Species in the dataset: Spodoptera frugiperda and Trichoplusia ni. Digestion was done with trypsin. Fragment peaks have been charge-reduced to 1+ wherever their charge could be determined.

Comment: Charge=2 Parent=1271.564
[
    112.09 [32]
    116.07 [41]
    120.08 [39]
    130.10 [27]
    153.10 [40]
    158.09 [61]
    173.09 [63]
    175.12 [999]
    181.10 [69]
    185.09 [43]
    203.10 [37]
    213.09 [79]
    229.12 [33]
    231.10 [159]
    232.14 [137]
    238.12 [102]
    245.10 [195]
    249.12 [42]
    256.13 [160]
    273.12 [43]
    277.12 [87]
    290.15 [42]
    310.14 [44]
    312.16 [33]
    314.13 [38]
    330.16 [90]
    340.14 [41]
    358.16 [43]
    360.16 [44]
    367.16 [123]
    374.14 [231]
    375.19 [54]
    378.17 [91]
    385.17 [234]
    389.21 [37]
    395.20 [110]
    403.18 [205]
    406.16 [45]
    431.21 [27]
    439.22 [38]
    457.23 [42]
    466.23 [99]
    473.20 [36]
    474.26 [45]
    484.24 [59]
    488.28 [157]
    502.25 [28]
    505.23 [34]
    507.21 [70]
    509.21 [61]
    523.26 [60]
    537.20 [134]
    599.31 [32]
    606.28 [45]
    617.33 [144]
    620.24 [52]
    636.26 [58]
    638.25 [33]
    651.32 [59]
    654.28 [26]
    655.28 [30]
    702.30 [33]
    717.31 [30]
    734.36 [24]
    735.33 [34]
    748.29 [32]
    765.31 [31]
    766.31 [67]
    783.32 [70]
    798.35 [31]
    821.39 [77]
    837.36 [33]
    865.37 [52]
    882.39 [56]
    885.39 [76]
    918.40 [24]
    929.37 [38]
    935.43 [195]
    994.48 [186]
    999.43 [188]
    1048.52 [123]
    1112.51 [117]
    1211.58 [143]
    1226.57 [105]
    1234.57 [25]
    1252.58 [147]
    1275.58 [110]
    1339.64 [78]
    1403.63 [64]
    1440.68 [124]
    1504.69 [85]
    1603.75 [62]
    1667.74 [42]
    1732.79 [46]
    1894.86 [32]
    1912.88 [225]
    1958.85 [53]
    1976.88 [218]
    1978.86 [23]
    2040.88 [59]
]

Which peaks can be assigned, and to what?
175.12: y1
232.14: y2
395.20: y3
523.26: y4
651.32: y5
798.35: y6
885.39: y7
999.43: y8
1112.51: y9
1275.58: y10
1403.63: y11
1504.69: y12
1667.74: y13
2040.88: y16
173.09: b2
403.18: b4
502.25: b5
599.31: b6
158.09: y1-NH3
734.36: y6-CH4SO
821.39: y7-CH4SO
935.43: y8-CH4SO
1048.52: y9-CH4SO
1211.58: y10-CH4SO
1339.64: y11-CH4SO
1440.68: y12-CH4SO
1603.75: y13-CH4SO
1732.79: y14-CH4SO
1976.88: y16-CH4SO
256.13: b3-H2O
385.17: b4-H2O
484.24: b5-H2O
375.19: a4
474.26: a5
312.16: int. TEV-H2O
330.16: int. TEV
374.14: int. PM[+15.9949]E
431.21: int. TTEV
473.20: int. EVPM[+15.9949]
537.20: int. PM[+15.9949]EY
638.25: int. PM[+15.9949]EYT
766.31: int. PM[+15.9949]EYTQ
112.09: imm R-NH3

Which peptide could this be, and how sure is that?
#1 ATTEVPM[+15.9949]EYTQYINSM[+15.9949]QQYGR	99%

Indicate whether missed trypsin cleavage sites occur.
Missed cleavages: none.